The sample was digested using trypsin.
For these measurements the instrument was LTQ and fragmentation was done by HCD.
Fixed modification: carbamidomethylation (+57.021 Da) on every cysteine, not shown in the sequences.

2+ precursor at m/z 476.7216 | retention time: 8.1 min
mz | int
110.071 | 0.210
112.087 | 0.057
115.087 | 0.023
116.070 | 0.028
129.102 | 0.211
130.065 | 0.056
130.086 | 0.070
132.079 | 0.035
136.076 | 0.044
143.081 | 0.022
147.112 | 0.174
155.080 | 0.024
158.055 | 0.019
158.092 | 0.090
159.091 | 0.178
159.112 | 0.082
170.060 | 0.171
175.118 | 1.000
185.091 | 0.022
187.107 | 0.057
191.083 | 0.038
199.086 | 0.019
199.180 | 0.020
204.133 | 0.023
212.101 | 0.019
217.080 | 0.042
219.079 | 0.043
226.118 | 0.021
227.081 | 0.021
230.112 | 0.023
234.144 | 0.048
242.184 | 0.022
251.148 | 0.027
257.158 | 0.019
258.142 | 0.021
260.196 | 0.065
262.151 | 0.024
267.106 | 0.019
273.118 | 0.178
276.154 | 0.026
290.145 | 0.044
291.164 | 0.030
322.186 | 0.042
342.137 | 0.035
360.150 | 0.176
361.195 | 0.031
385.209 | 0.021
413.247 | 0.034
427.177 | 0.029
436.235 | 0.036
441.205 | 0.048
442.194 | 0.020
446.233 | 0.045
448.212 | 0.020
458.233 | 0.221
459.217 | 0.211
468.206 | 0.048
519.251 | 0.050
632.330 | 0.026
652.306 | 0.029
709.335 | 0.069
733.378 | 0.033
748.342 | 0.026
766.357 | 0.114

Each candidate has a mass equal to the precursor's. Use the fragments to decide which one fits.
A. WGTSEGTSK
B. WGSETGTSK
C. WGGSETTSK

C.

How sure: near certain
Matched peaks: y1 (147.112) | y2 (234.144) | y4 (436.235) | y6 (652.306) | y7 (709.335) | y8 (766.357) | y1-H2O (129.102) | y1-NH3 (130.086) | y8-H2O (748.342) | precursor-NH3²⁺ (468.206) | imm. W (159.091)